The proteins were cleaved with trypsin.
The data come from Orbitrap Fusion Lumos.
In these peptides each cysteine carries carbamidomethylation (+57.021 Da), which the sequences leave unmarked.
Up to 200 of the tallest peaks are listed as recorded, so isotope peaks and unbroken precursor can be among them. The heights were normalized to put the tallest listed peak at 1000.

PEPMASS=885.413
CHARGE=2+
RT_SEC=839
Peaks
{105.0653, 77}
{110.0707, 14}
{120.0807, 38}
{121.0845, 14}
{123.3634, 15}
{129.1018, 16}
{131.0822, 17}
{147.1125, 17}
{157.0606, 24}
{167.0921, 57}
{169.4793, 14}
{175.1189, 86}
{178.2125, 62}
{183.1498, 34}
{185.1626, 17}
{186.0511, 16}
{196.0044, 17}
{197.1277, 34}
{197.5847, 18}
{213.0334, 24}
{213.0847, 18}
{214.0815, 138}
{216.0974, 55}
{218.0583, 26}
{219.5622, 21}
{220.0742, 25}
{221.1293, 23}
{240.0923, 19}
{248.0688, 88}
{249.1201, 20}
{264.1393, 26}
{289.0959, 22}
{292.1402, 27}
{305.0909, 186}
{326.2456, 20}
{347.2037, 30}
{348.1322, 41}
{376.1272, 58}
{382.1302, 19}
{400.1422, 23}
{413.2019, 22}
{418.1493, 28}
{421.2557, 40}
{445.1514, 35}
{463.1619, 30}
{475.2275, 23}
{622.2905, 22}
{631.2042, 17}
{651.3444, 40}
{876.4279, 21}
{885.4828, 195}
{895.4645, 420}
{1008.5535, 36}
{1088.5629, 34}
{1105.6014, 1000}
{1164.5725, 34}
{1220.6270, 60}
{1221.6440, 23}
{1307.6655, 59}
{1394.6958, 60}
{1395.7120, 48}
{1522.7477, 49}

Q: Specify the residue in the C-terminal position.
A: The residue is arginine (R).

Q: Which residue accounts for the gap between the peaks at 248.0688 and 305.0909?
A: The spacing of 57.0221 matches glycine (G), whose residue mass is 57.0215.

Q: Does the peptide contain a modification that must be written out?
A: No, nothing to report.

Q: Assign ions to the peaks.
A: {"175.1189": "y1", "421.2557": "y3", "651.3444": "y5", "895.4645": "y7", "1008.5535": "y8", "1105.6014": "y9", "1220.6270": "y10", "1307.6655": "y11", "1394.6958": "y12", "1522.7477": "y14", "248.0688": "b2", "305.0909": "b3", "376.1272": "b4", "463.1619": "b5", "1088.5629": "y9-NH3", "445.1514": "b5-H2O", "220.0742": "a2", "348.1322": "a4", "213.0847": "internal DP", "216.0974": "internal GAS", "218.0583": "internal CG", "289.0959": "internal CGA", "413.2019": "internal SDPL", "622.2905": "internal PFTEF", "120.0807": "imm. F"}

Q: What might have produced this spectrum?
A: SCGASSDPLPFTEFVR
Confidence: 0.99

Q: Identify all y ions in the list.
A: y1, y3, y5, y7, y8, y9, y10, y11, y12 and y14.

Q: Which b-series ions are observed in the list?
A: b2, b3, b4 and b5.

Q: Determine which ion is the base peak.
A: That's y9 at m/z 1105.6014, in other words the last 9 residues (PLPFTEFVR), charge 1+.

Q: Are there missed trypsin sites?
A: No site was missed.